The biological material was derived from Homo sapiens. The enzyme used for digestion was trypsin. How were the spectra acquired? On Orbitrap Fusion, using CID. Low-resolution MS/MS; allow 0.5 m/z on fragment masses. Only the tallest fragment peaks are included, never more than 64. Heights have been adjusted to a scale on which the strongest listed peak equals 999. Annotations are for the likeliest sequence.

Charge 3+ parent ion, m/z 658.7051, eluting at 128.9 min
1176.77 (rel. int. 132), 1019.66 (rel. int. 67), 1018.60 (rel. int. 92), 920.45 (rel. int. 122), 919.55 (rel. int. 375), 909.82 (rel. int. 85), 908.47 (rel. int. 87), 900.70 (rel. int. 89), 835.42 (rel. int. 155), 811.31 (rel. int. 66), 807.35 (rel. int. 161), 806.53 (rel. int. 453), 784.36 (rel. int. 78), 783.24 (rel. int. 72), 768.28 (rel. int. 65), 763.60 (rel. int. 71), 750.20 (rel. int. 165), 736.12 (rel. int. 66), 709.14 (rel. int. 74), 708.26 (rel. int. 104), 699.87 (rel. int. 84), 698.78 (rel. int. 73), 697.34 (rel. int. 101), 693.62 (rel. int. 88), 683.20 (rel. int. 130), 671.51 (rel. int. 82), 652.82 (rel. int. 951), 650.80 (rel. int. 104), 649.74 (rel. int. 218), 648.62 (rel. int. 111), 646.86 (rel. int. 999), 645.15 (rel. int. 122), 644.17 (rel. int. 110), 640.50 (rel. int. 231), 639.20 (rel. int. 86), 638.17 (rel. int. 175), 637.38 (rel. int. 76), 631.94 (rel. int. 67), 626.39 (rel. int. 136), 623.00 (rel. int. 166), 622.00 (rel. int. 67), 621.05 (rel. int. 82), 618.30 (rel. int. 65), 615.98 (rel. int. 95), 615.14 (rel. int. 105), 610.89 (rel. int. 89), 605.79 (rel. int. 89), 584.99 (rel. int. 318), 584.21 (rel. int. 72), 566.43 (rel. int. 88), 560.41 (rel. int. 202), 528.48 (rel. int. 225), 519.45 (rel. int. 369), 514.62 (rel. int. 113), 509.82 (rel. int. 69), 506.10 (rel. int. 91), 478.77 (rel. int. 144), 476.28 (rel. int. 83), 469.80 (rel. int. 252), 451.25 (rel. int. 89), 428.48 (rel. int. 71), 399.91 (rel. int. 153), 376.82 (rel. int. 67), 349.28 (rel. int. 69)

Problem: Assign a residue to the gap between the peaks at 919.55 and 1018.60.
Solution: Taking the difference yields 99.05, in agreement with valine (V), residue mass 99.07.

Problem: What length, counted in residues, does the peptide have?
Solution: Number of residues: 16.

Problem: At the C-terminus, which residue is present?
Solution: Arginine, symbol R.

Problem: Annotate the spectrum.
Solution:
652.82 → precursor-H2O(3+)
806.53 → y7
919.55 → y8
519.45 → b8-H2O(2+)
584.99 → b9(2+)
528.48 → b8(2+)
560.41 → y10(2+) or b3
750.20 → b12(2+)
807.35 → y7 M+1
835.42 → b14(2+)
399.91 → b5(2+)
1176.77 → y11
920.45 → y8 M+1
708.26 → y13(2+)
1018.60 → y9
900.70 → b15(2+)
693.62 → b11(2+)
476.28 → y4
428.48 → b6(2+)
349.28 → b4(2+)
509.82 → y9(2+)
1019.66 → y9 M+1

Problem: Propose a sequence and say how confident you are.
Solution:
1. (+304.21)-VGVHTGTVLC(+57.02)GILGMR 99%